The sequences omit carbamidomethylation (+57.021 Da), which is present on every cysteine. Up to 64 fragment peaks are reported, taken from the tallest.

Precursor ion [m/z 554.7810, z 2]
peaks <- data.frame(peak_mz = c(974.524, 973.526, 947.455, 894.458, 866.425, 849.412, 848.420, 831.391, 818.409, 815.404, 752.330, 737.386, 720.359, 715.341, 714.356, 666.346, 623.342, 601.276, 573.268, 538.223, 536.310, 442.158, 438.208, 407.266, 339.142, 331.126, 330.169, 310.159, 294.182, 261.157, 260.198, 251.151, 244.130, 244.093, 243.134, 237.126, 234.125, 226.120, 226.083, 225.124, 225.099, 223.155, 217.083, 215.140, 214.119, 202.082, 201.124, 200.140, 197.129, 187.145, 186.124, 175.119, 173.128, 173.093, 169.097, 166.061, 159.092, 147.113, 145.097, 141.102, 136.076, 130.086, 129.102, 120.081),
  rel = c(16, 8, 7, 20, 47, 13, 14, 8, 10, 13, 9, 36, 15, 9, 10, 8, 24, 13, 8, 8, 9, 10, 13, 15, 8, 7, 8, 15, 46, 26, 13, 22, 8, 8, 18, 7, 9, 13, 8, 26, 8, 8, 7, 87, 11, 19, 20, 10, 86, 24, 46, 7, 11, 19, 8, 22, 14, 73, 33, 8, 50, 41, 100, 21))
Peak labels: y1 (147.11) | y2 (294.18) | y3 (407.27) | y4 (536.31) | y5 (623.34) | y6 (737.39) | y7 (866.43) | b2 (243.13) | y1-H2O (129.10) | y1-NH3 (130.09) | y6-NH3 (720.36) | y7-H2O (848.42) | b2-H2O (225.12) | a2 (215.14) | int SEI (330.17) | int ENS (331.13) | imm. F (120.08)
Call: ELENSEIFK
Confidence: firm
Alternative assignments: none close
Formula: C49H77N11O18
Precursor error: +2.4 ppm
Backbone bonds with an ion: 7 of 8
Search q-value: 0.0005
Precursor neutral mass: 1107.547 Da

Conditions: The sample: organism: Plasmodium falciparum; strain: NF54; extract: streptavidin pull-down of biotinylated proteins; method: nanoLC-MS/MS Orbitrap Exploris 480 DDA positive mode. Cleaved with trypsin. Peptides were fragmented with HCD.